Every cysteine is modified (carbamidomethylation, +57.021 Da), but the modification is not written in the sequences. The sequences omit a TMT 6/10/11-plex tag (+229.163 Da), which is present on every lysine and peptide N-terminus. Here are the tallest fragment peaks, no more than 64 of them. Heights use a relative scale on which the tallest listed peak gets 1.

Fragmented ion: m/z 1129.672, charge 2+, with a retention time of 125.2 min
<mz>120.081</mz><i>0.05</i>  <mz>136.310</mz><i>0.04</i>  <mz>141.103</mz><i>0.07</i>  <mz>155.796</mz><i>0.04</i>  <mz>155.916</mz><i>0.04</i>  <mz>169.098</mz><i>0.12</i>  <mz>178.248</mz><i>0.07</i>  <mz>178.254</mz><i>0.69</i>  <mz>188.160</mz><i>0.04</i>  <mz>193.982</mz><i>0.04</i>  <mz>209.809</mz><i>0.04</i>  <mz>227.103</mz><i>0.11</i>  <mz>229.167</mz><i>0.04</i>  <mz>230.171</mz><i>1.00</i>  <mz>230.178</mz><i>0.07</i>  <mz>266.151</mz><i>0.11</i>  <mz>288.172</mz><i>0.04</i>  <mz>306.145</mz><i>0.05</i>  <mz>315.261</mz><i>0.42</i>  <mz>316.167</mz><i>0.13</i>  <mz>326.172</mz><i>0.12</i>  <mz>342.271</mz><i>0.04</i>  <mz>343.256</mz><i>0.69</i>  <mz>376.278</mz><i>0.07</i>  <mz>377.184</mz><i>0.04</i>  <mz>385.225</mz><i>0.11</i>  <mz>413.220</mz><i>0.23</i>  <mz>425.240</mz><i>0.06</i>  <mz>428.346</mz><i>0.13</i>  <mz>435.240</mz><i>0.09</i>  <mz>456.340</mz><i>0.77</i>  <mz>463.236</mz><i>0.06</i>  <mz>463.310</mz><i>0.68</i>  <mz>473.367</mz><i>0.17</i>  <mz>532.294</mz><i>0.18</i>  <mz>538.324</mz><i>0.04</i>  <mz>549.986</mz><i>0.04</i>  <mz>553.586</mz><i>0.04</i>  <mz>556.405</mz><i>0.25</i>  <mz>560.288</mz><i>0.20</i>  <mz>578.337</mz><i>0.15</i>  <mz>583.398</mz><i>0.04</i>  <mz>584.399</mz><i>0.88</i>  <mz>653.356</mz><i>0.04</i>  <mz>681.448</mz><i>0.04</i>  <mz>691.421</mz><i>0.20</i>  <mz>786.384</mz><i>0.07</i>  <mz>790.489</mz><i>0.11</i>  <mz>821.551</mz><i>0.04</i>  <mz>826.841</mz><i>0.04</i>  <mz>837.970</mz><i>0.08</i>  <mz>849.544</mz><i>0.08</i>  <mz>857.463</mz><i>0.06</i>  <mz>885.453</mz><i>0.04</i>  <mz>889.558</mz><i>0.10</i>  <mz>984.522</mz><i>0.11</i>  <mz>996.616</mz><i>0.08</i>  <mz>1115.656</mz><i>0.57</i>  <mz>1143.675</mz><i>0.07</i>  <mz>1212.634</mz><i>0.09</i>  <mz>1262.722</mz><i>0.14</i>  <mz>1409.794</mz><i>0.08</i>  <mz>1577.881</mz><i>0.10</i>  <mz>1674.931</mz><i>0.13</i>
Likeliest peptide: ILQPPAFFPEVVLDSK
Confidence in the match: almost certain, 99%
PTMs: only the fixed ones; Share of listed intensity explained: 78%; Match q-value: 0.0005; Protein: Transcriptional regulator, Crp/Fnr family (Dhaf_2762, B8FWH5); Precursor neutral mass: 2257.329 Da; Residues whose order the peaks leave open: P5-A6, P9-E10
Fragment ions:
- immonium F, 120.081
- internal-PA-CO, 141.103
- internal-PA, 169.098
- internal-PE, 227.103
- whole tag, 230.171
- internal-PPA, 266.151
- a1, 315.261
- internal-PAF, 316.167
- internal-PEV, 326.172
- b1, 343.256
- y1, 376.278
- internal-PPAF, 413.220
- internal-PEVV, 425.240
- a2, 428.346
- b2, 456.340
- internal-PAFF, 463.236
- y2, 463.310
- internal-PEVVL, 538.324
- a3, 556.405
- internal-PPAFF, 560.288
- y3, 578.337
- b3, 584.399
- internal-PEVVLD, 653.356
- b4, 681.448
- y4, 691.421
- y5, 790.489
- a6, 821.551
- y13++, 837.970
- b6, 849.544
- y6, 889.558
- b7, 996.616
- y8, 1115.656
- b8, 1143.675
- y9, 1262.722
- y10, 1409.794
- y12, 1577.881
- y13, 1674.931

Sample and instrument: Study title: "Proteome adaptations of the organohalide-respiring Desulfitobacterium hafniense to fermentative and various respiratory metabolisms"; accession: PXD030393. Sample organism: Desulfitobacterium hafniense DCB-2. The sample: strain: DCB-2; material: cells; extract: OFF-Gel peptide fraction; fraction: 02. The proteins underwent trypsin digestion. Setup: Orbitrap Fusion Lumos, HCD.